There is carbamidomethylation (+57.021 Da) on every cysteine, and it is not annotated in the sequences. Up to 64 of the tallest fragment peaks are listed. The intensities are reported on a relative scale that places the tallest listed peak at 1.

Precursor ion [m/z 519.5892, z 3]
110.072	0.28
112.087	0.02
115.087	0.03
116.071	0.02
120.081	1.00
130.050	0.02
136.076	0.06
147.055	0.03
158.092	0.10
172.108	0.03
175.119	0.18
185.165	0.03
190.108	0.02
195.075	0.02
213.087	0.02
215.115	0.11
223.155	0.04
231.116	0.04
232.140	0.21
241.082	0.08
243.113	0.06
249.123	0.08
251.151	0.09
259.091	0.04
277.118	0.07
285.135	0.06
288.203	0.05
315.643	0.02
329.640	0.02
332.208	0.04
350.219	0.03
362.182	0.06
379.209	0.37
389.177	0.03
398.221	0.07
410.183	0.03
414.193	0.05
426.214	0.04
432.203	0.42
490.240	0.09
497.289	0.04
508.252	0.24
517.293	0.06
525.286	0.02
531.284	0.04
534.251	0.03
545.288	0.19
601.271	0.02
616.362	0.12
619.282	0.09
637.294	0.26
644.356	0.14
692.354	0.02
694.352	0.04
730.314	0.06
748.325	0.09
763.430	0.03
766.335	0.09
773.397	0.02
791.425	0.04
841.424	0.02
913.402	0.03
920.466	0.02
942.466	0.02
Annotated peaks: 110.072 = imm H, 112.087 = imm R-NH3, 120.081 = imm F, 158.092 = y1-NH3, 175.119 = y1, 190.108 = y3^2, 215.115 = y2-NH3, 223.155 = int. HL-CO, 232.140 = y2, 241.082 = int. EE-H2O, 249.123 = int. FE-CO, 251.151 = int. HL, 259.091 = int. EE, 277.118 = int. FE, 285.135 = int. FH, 350.219 = int. HLV, 362.182 = y3-NH3, 379.209 = y3, 398.221 = int. FHL, 414.193 = b3-H2O, 432.203 = b3, 490.240 = y4-H2O, 497.289 = int. FHLV, 508.252 = y4, 517.293 = a4, 545.288 = b4, 616.362 = a5, 619.282 = y5-H2O, 637.294 = y5, 644.356 = b5, 748.325 = y6-H2O, 763.430 = a6, 766.335 = y6, 791.425 = b6, 913.402 = y7, 920.466 = b7
Sequence: FFHLVFEEEFGR - confident
Chemical formula: C76H101N17O19
Calculated mass: 1555.7460 Da
Error: -0.1 ppm
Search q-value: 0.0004

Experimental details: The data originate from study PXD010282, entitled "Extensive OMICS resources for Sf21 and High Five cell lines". Species listed for the study: Spodoptera frugiperda and Trichoplusia ni. The peptides result from digestion with trypsin. Processing: isotope clusters collapsed and converted to charge 1; other peaks left as measured.